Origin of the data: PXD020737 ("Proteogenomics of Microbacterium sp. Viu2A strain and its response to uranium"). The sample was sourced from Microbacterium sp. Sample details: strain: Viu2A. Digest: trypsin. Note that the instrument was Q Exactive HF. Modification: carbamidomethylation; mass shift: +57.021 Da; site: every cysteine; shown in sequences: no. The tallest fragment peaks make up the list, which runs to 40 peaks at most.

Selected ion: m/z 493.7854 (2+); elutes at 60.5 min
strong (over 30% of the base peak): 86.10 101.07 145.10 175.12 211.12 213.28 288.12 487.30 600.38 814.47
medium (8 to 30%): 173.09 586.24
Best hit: TADVIGALAR
ID confidence: 0.99
Theoretical neutral mass: 985.5556 Da; Precursor mass error: +0.6 ppm; Intensity explained: 81%; Bond coverage: 5 of 9; Order not shown by the fragments: T1-A2, G6-A9
Peak labels: y1+ 175.12; y5+ 487.30; y6+ 600.38; y8+ 814.47; b2+ 173.09; b3+ 288.12; a2+ 145.10; immonium L/I 86.10